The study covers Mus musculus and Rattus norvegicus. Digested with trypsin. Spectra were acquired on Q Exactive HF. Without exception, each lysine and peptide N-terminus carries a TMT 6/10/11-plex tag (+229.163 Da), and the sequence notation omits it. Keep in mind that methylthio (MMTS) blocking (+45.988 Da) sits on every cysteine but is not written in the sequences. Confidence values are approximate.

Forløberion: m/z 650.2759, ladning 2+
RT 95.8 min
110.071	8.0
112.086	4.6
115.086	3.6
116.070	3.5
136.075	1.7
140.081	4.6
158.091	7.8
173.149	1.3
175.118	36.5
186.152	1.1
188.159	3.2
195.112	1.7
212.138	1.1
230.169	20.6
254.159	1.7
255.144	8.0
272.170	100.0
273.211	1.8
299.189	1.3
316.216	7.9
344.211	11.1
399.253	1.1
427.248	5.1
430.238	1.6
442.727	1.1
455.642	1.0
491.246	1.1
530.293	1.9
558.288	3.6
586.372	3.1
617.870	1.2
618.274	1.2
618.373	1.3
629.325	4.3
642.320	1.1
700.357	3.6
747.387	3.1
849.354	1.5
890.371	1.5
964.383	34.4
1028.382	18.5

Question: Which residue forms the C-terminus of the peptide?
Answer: Arginine (R).

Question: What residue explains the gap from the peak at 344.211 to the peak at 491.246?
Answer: The gap comes to 147.035. The residue that fits is methionine (M) with oxidation, residue mass 147.035.

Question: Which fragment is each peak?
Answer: 175.118 [y1 +R], 272.170 [y2 +P], 344.211 [b1 +N], 491.246 [b2 +M(+15.99)], 1028.382 [b7], 158.091 [y1-17], 254.159 [y2-18], 255.144 [y2-17], 427.248 [b2-64], 558.288 [b3-64], 629.325 [b4-64], 700.357 [b5-64], 849.354 [b6-64], 964.383 [b7-64], 316.216 [a1], 618.274 [prec-64^2+], 112.086 [R-17 immonium], 230.169 [cleaved tag]

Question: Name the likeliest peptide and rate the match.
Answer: NM(+15.99)MAACDPR, probability 90% or NMM(+15.99)AACDPR, probability 5%
The fragments leave the site open.

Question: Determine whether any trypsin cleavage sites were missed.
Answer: No, none.

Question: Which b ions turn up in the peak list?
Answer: b1, b2 and b7.

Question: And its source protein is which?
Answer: Tubulin beta-3 chain (Tubb3, Q9ERD7, Mus musculus), residues 298 to 306; number of other genes with the same peptide: 13.

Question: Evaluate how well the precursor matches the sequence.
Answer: The theoretical m/z is 650.2794, which gives an error of -5.4 ppm.